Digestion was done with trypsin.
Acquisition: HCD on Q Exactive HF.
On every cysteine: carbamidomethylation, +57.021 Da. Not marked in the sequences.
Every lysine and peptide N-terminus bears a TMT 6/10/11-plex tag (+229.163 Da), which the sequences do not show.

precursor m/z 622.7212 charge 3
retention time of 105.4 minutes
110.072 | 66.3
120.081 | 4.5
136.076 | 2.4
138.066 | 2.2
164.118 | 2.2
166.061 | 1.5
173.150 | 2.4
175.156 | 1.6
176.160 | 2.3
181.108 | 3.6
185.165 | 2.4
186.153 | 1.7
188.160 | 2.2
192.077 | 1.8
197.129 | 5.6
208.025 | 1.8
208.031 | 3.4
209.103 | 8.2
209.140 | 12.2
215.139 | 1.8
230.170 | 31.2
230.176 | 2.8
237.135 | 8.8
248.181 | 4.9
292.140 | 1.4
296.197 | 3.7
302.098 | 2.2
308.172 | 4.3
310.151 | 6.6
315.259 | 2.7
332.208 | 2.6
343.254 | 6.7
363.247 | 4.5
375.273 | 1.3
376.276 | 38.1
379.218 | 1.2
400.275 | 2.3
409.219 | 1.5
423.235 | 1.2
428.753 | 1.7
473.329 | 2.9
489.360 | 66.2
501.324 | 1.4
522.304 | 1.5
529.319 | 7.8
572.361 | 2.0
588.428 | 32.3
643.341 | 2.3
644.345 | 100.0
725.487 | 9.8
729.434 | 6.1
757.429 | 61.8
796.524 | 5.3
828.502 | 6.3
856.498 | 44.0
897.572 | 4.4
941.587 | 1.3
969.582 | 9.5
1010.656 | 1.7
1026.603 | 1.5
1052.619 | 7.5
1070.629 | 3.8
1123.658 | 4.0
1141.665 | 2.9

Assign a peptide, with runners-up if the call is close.
#1 LGEDIVITAHVLK (prob. 0.99)

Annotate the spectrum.
Imm-H at 110.072, int. AH-CO at 181.108, int. IT-H2O at 197.129, int. AH at 209.103, int. HV-CO at 209.140, int. IT at 215.139, cleaved tag at 230.170, int. HV at 237.135, int. TAH-H2O at 292.140, int. GED at 302.098, int. AHV at 308.172, int. TAH at 310.151, a1 at 315.259, b1 at 343.254, y4 2+ at 363.247, y1 at 376.276, b2 at 400.275, int. TAHV at 409.219, int. ITAH at 423.235, y2 at 489.360, a3 at 501.324, b3 at 529.319, y3 at 588.428, b4 at 644.345, y4 at 725.487, a5 at 729.434, b5 at 757.429, y5 at 796.524, a6 at 828.502, b6 at 856.498, y6 at 897.572, a7 at 941.587, b7 at 969.582, y7 at 1010.656, b8-H2O at 1052.619, b8 at 1070.629, b9-H2O at 1123.658, b9 at 1141.665

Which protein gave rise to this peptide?
Acyl-coenzyme A thioesterase 13 (ACOT13, Q9NPJ3), residues 96 to 108.

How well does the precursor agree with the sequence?
Error in ppm: +1.4 (calculated m/z 622.7203).